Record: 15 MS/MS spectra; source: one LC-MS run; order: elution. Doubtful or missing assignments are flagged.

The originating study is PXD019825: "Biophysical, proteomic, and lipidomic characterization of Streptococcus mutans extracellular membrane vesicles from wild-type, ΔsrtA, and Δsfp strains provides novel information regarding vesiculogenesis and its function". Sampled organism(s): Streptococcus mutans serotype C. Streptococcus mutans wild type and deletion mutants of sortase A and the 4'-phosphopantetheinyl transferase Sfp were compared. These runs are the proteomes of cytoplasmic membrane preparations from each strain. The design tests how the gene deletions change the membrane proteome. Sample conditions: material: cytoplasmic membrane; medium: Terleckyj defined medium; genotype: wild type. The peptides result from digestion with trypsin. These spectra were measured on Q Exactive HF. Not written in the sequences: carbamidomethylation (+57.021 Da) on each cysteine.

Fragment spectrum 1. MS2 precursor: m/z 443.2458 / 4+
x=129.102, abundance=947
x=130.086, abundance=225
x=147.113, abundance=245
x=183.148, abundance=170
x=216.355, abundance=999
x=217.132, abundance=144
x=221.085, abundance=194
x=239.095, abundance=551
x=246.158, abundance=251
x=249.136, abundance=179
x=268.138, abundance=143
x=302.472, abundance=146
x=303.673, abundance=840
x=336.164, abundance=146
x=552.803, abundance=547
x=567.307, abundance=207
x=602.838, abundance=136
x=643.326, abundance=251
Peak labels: 147.11 y(1) +K, 552.80 y(9)²⁺, 567.31 b(5), 129.10 y(1)-H2O, 130.09 y(1)-NH3, 249.14 b(2)-NH3
Possible identities:
#1 KHIGMVFQRPNPFAK [60%]

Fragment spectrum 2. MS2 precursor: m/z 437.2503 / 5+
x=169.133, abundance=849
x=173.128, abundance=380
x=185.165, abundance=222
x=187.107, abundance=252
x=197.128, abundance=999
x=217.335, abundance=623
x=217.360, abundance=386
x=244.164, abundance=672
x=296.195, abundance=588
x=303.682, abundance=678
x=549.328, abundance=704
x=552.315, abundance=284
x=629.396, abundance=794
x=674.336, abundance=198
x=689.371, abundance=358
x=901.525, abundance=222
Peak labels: 552.32 y(4), 689.37 y(5) +H, 901.53 y(7) +VI, 549.33 y(9)²⁺ +PV
Possible identities:
#1 EKELSQSLGLPVVIHYNKK [60%]

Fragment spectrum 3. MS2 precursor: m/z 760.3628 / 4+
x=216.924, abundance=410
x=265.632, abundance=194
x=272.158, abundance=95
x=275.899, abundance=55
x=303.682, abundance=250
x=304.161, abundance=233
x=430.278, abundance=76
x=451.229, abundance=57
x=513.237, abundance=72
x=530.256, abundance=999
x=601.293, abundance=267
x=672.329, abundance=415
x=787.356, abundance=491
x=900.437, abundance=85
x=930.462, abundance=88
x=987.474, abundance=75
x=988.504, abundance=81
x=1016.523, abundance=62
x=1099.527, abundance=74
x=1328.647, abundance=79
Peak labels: 530.26 b(5), 272.16 a(3)
Possible identities:
#1 DIAMVFQNYALYPHMSVYDNMAFGLK [60%]

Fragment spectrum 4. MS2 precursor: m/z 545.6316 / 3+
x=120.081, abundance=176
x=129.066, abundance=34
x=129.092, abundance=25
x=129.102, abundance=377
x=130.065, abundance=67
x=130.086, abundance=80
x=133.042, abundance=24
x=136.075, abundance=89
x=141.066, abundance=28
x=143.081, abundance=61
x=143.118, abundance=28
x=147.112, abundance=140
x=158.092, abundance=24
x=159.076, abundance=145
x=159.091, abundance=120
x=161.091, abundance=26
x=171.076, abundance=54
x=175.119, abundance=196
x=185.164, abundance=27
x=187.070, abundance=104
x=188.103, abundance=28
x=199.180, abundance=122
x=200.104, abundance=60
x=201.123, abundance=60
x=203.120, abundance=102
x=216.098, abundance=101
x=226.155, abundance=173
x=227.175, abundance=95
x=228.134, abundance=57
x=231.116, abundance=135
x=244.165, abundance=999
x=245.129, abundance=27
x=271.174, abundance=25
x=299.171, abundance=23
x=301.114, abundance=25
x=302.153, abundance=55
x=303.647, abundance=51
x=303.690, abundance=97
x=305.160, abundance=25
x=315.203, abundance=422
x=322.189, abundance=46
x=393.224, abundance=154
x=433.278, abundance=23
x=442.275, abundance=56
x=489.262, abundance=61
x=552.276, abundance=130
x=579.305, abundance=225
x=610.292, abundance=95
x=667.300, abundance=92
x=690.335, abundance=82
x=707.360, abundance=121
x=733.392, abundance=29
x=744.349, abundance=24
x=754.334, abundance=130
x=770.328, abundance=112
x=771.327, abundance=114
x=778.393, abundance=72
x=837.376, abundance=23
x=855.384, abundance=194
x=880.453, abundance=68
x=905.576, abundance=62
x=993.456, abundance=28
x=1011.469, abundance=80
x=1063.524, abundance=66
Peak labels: 175.12 y(1) +R, 552.28 y(4) +TFE, 667.30 y(5) +D, 754.33 y(6) +S, 855.38 y(7) +T, 1011.47 y(9) +GV, 227.18 b(2) +LL, 158.09 y(1)-NH3, 837.38 y(7)-H2O, 993.46 y(9)-H2O, 199.18 a(2), 120.08 imm(F)
Possible identities:
#1 LLVAGAVGVTSDTFER [90%]
Likely interfering peptide: NTDIKGDIAQWAFR (3+, m/z 545.61): 216.10 b(2), 322.19 y(2), 393.22 y(3), 579.31 y(4), 707.36 y(5), 744.35 b(7), 778.39 y(6), 1063.52 y(9)

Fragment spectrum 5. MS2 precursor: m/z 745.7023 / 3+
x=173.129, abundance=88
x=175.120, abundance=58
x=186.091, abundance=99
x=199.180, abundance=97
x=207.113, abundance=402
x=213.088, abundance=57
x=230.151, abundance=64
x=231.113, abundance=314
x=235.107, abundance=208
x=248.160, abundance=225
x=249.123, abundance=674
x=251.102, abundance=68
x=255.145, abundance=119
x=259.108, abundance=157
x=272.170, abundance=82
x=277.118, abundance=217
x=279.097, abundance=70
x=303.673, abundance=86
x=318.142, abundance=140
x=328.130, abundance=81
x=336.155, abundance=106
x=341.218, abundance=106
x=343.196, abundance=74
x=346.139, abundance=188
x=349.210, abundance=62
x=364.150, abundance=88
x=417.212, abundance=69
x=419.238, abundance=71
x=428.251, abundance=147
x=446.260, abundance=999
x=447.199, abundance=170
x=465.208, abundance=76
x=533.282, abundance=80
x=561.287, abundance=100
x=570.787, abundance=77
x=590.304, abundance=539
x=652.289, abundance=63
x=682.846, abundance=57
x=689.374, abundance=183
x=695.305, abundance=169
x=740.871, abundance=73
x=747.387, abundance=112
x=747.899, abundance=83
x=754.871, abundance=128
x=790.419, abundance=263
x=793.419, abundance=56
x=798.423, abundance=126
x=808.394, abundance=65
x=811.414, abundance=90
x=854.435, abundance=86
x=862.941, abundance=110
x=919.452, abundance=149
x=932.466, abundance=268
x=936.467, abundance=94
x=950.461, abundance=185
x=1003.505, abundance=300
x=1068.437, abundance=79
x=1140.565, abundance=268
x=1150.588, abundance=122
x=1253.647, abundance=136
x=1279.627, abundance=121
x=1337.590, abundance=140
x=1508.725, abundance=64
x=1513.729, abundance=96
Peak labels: 248.16 y(2) +TK, 349.21 y(3) +T, 446.26 y(4) +P, 561.29 y(5) +D, 747.39 y(7) +SV, 932.47 y(9) +GQ, 1003.51 y(10) +A, 1140.57 y(11) +H, 570.79 y(11)²⁺, 1253.65 y(12) +L, 747.90 y(14)²⁺ +LQ, 798.42 y(15)²⁺ +T, 862.94 y(16)²⁺ +E, 277.12 b(2) +EF, 364.15 b(3) +S, 230.15 y(2)-H2O, 428.25 y(4)-H2O, 682.85 y(13)-NH3²⁺, 854.44 y(16)-NH3²⁺, 259.11 b(2)-H2O, 346.14 b(3)-H2O, 249.12 a(2), 336.16 a(3), 213.09 internal-DP, 343.20 internal-TLQ
Possible identities:
#1 EFSFETLQLHAGQSVDPTTK [99%]
Likely interfering peptide: YATVKPIRDEDGYIYDYETVGNFPR (4+, m/z 746.11): 175.12 y(1), 235.11 b(2), 272.17 y(2), 419.24 y(3), 533.28 y(4), 590.30 y(5), 689.37 y(6), 790.42 y(7)

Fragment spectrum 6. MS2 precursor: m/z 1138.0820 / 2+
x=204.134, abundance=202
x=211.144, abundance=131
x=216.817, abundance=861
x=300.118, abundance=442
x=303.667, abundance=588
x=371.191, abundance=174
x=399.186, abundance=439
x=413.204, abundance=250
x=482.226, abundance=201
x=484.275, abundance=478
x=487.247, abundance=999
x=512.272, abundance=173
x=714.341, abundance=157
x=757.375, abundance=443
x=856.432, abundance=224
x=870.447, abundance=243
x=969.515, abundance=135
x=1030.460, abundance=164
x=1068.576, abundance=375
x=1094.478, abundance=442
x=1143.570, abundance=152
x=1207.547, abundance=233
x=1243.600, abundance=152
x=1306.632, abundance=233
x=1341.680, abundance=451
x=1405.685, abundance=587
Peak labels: 204.13 y(2) +GK, 487.25 y(5) +PAD, 1094.48 y(11), 1207.55 y(12) +L, 1306.63 y(13) +V, 1405.69 y(14) +V, 211.14 b(2) +IP, 413.20 b(4) +SD, 512.27 b(5) +V, 757.38 b(8) +TSG, 870.45 b(9) +I, 969.52 b(10) +V, 1068.58 b(11) +V, 714.34 y(8)-CH4SO, 484.28 a(5), 300.12 internal-PSD, 399.19 internal-PSDV
Possible identities:
#1 IPSDVTSGIVVLSTQSGM[+15.9949]PADGK [90%]

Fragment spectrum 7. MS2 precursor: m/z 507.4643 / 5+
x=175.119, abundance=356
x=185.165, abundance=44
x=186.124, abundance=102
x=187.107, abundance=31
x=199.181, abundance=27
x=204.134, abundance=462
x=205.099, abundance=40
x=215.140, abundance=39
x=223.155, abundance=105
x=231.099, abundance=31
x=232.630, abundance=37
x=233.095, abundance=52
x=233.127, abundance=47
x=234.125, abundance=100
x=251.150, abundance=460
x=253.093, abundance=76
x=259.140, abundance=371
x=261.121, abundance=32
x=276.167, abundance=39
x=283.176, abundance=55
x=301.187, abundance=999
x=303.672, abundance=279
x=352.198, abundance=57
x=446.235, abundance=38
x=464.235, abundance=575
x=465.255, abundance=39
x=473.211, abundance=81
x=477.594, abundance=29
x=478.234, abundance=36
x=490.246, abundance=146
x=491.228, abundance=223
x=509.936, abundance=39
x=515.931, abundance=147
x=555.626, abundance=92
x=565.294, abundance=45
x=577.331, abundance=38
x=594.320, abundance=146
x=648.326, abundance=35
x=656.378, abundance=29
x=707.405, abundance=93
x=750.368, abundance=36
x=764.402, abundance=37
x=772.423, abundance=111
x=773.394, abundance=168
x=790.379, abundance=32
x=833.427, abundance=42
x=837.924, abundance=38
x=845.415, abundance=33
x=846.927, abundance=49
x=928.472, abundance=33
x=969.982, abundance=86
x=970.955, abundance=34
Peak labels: 204.13 y(2) +GK, 301.19 y(3) +P, 232.63 y(4)²⁺ +Y, 577.33 y(5) +L, 251.15 b(2) +LH, 352.20 b(3) +T, 594.32 b(5) +EL, 707.41 b(6) +L, 477.59 b(12)³⁺, 773.39 b(13)²⁺ +D, 515.93 b(13)³⁺, 846.93 b(14)²⁺ +F, 928.47 b(15)²⁺ +Y, 186.12 y(2)-H2O, 187.11 y(2)-NH3, 283.18 y(3)-H2O, 764.40 b(13)-H2O²⁺, 837.92 b(14)-H2O²⁺, 969.98 b(16)-H2O²⁺, 223.16 a(2), 215.14 internal-TL, 231.10 internal-TE, 233.13 internal-YP-CO, 253.09 internal-HD, 261.12 internal-YP
Possible identities:
#1 LHTELLKEDTLHDFYTLYPGK [99%]

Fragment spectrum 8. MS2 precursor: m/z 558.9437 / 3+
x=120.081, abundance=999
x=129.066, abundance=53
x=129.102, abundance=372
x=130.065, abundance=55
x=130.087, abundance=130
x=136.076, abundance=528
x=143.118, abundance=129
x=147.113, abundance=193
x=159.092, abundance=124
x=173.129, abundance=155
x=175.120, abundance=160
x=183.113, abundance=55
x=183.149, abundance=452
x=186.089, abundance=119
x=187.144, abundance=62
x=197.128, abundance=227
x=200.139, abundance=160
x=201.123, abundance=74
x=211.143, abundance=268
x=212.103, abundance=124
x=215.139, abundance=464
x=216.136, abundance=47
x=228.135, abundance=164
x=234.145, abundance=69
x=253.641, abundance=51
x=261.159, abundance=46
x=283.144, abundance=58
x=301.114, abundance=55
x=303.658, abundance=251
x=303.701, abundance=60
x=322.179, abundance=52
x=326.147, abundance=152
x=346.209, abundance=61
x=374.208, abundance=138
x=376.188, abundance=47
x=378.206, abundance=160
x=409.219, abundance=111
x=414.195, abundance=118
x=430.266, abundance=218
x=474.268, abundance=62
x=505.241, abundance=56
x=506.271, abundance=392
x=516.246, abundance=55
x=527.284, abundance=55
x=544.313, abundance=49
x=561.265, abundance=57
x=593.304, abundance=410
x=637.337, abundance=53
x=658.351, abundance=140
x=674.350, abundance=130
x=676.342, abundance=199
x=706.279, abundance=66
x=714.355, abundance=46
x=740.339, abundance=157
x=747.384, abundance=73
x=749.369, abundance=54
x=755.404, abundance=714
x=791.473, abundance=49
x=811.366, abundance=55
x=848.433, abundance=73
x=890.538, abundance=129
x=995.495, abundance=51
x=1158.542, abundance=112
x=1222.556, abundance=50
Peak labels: 175.12 y(1) +R, 409.22 y(3) +SF, 506.27 y(4) +P, 253.64 y(4)²⁺, 593.30 y(5) +S, 740.34 y(6) +M[+15.9949], 1222.56 y(10), 676.34 y(6)-CH4SO, 995.50 y(9)-CH4SO, 322.18 b(3)-H2O, 215.14 a(2), 374.21 internal-PIY, 120.08 imm(F), 136.08 imm(Y)
Possible identities:
#1 ELPIYFTAM[+15.9949]SPSFR [99%]
Likely interfering peptide: INADIFFVPNNPVSK (3+, m/z 558.97): 147.11 y(1), 228.14 b(2), 234.15 y(2), 414.20 b(4), 430.27 y(4), 527.28 b(5), 658.35 y(6), 674.35 b(6), 755.40 y(7)

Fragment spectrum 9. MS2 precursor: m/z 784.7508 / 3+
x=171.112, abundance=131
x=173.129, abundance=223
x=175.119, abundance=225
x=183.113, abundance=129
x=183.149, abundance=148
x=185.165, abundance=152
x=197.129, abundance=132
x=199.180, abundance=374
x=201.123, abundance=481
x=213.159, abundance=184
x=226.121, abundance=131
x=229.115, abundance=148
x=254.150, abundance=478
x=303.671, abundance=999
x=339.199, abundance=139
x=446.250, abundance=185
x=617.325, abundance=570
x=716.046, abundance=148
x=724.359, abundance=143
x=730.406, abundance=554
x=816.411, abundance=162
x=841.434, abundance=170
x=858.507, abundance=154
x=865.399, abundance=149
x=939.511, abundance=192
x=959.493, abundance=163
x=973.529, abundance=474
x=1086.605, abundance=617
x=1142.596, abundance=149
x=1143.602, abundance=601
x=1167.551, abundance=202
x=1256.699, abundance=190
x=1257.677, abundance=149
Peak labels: 617.33 y(6), 730.41 y(7) +I, 858.51 y(8) +K, 973.53 y(9) +D, 1086.61 y(10) +I, 1256.70 y(12) +AV, 201.12 b(2) +IS, 1167.55 b(10), 183.11 b(2)-H2O, 254.15 b(3)-H2O, 173.13 a(2), 171.11 internal-AV, 185.17 internal-VI-CO, 213.16 internal-VI, 229.12 internal-ID
Possible identities:
#1 ISAYKEEFQAVIDKIGNGLEK [90%]

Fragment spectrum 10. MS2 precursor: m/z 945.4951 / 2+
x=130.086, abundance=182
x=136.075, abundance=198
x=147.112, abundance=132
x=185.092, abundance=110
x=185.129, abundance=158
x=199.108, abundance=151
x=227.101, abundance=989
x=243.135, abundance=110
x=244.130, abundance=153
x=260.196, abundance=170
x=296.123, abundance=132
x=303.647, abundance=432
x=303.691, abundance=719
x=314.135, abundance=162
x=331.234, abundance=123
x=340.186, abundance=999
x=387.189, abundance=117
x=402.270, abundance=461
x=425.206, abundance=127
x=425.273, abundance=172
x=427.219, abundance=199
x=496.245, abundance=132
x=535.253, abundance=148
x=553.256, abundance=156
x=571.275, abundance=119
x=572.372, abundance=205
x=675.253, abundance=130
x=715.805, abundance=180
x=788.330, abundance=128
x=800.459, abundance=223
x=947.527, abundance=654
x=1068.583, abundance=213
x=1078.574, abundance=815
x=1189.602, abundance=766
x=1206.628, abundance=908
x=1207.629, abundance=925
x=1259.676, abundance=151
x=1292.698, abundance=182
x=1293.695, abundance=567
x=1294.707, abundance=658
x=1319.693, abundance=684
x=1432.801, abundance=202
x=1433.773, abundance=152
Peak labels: 147.11 y(1) +K, 260.20 y(2) +L, 331.23 y(3) +A, 402.27 y(4) +A, 572.37 y(6) +GL, 800.46 y(8) +NN, 947.53 y(9) +F, 1078.57 y(10) +M, 1206.63 y(11) +Q, 1319.69 y(12) +I, 1432.80 y(13) +L, 571.28 b(6), 130.09 y(1)-NH3, 1189.60 y(11)-NH3, 553.26 b(6)-H2O, 185.09 internal-SP, 185.13 internal-LA, 199.11 internal-PE-CO, 227.10 internal-PE, 243.14 internal-EL, 296.12 internal-SPE-H2O, 314.14 internal-SPE, 340.19 internal-PEL, 427.22 internal-SPEL, 1207.63 y(11) iso1
Possible identities:
#1 GSSPELIQMFNNGLAALK [99%]

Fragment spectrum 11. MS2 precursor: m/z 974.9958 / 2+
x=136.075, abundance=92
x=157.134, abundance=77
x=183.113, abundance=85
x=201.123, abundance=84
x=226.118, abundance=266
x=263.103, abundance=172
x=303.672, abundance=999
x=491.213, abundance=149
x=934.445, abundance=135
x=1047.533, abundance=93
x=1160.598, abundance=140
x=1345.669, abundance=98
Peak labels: 934.45 y(8), 1047.53 y(9) +L, 1160.60 y(10) +L, 263.10 b(2) +FD, 491.21 b(4) +LD
Possible identities:
#1 FDLDIANLLTEDLQNSK [90%]

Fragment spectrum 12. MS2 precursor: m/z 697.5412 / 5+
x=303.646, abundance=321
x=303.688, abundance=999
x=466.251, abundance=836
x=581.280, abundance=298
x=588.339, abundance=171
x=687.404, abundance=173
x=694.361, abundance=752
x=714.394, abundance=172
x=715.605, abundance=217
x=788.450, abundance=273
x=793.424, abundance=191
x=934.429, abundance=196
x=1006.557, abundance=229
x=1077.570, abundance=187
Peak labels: 466.25 y(4), 581.28 y(5) +D, 694.36 y(6) +L, 793.42 y(7) +V
Possible identities:
#1 ALHDNFSIKEGLM[+15.9949]TTIHAYTGDQMVLDGPHR [45%]
#2 ALHDNFSIKEGLMTTIHAYTGDQM[+15.9949]VLDGPHR [15%]

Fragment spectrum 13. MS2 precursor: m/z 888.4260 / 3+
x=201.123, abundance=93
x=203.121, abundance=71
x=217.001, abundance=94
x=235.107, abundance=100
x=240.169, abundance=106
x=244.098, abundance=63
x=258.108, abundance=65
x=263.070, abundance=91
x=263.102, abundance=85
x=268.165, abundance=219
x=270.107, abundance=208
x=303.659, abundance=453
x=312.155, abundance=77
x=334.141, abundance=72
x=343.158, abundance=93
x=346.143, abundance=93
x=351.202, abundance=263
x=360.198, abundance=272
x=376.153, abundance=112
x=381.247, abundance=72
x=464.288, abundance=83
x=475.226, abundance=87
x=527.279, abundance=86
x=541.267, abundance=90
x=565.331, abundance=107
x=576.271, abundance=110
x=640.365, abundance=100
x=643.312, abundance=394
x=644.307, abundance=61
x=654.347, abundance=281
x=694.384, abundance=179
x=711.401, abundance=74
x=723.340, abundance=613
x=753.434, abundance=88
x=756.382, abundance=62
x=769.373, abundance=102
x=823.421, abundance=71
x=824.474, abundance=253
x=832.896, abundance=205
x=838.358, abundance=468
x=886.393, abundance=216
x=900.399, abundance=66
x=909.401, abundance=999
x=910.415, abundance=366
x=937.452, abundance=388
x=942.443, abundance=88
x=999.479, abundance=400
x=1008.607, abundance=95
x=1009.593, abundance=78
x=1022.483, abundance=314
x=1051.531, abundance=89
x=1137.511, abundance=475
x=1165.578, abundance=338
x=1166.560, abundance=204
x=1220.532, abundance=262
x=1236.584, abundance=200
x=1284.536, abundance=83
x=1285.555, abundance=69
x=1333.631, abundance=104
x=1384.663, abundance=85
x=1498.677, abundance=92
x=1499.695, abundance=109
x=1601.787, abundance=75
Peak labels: 360.20 y(3) +ANR, 475.23 y(4) +D, 576.27 y(5) +T, 723.34 y(6) +F, 838.36 y(7) +D, 909.40 y(8) +A, 1022.48 y(9) +I, 1137.51 y(10) +D, 1284.54 y(11) +M[+15.9949], 832.90 y(15)²⁺, 346.14 b(3) +VMD, 886.39 b(9), 999.48 b(10) +L, 1333.63 y(12)-CH4SO, 203.12 a(2), 268.17 internal-LPG, 270.11 internal-DPG, 376.15 internal-LM[+15.9949]D, 381.25 internal-GLLP, 643.31 internal-PGILM[+15.9949]D
Possible identities:
#1 VMDPGDTGLLPGILM[+15.9949]DIADFTDANR [99%]
Likely interfering peptide: VGLQELIALAGVDFADINEETIGFK (3+, m/z 888.14): 351.20 y(3), 527.28 b(5), 565.33 y(5), 640.37 b(6), 823.42 y(7), 937.45 y(8), 1008.61 b(10)

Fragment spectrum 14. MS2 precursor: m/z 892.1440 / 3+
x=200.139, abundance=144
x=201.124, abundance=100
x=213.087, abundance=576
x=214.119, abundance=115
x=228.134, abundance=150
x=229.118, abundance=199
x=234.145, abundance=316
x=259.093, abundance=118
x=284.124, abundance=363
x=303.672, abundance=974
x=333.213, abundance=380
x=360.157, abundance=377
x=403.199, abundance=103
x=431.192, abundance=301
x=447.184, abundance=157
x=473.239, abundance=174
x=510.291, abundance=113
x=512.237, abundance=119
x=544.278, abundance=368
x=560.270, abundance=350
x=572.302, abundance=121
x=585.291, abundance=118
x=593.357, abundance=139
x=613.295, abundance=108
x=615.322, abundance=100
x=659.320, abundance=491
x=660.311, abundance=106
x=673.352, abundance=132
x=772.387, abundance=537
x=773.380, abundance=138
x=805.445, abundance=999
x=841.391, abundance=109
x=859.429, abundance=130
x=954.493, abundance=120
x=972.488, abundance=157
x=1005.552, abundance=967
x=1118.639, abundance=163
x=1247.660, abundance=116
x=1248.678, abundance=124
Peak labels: 234.15 y(2) +SK, 333.21 y(3) +V, 593.36 y(5) +FI, 805.45 y(7) +PD, 1005.55 y(9) +IS, 1118.64 y(10) +I, 229.12 b(2) +LD, 512.24 b(5) +PDA, 772.39 b(7) +FI, 859.43 b(8) +S, 972.49 b(9) +I, 954.49 b(9)-H2O, 201.12 a(2), 200.14 internal-LN-CO, 213.09 internal-DP, 214.12 internal-NV, 228.13 internal-LN, 259.09 internal-EE, 284.12 internal-PDA, 360.16 internal-PDF, 431.19 internal-PDAF, 447.18 internal-SPDF, 473.24 internal-PDFI, 544.28 internal-PDAFI
Possible identities:
#1 LDPDAFISILNVEEIISPDFIVSK [90%]

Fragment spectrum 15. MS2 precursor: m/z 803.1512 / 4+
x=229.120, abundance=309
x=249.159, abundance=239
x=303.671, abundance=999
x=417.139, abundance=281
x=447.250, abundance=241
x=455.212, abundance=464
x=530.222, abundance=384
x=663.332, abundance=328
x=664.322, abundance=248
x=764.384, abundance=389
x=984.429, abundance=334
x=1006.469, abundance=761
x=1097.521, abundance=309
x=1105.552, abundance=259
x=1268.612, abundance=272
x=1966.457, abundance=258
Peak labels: 447.25 y(5), 663.33 y(7) +TD, 764.38 y(8) +T, 1006.47 y(10) +NQ, 1105.55 y(11) +V, 1268.61 y(12) +Y, 417.14 b(3) +WDD, 530.22 b(4) +L, 984.43 b(8), 1097.52 b(9) +L, 229.12 internal-DL, 455.21 internal-DLPE
Possible identities:
#1 WDDLPELDLYLDQVLLYVNQTTDAAASK [90%]